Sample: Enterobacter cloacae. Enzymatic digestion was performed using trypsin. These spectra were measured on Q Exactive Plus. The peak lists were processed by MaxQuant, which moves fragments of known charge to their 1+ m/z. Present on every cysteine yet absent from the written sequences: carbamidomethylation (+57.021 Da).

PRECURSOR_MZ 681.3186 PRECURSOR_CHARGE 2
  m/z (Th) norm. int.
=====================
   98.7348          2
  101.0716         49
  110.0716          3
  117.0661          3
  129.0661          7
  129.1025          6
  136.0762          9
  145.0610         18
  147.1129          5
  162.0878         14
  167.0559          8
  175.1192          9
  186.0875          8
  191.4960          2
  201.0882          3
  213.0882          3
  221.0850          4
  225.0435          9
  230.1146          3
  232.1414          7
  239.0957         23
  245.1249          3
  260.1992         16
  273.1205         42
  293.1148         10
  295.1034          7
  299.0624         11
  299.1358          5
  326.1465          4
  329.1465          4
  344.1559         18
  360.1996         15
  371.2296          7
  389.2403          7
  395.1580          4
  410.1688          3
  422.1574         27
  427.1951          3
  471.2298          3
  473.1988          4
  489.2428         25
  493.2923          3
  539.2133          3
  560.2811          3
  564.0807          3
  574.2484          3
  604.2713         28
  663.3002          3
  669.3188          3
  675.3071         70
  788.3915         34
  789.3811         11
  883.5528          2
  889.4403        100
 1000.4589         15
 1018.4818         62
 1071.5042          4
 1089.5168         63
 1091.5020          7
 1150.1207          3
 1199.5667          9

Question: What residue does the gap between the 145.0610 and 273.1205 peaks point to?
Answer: A difference of 128.0595 is observed; it matches glutamine (Q), residue mass 128.0586.

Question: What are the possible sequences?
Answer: SGQAETLADEQGR
How sure: 99%

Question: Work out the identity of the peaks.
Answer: y1 at 175.12 | y2 at 232.14 | y3 at 360.20 | y4 at 489.24 | y5 at 604.27 | y6 at 675.31 | y7 at 788.39 | y8 at 889.44 | y9 at 1018.48 | y10 at 1089.52 | b2 at 145.06 | b3 at 273.12 | b4 at 344.16 | b5 at 473.20 | b6 at 574.25 | y4-H2O at 471.23 | y10-H2O at 1071.50 | y11-H2O at 1199.57 | b4-H2O at 326.15 | b7-H2O at 669.32 | a2 at 117.07 | a3 at 245.12 | internal GQ at 186.09 | internal AE at 201.09 | internal QAE at 329.15 | imm. Q at 101.07

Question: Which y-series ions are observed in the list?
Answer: y1, y2, y3, y4, y5, y6, y7, y8, y9 and y10.

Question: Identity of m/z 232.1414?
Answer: mz=232.1414; ion=y2; description=the last 2 residues (GR), charge 1+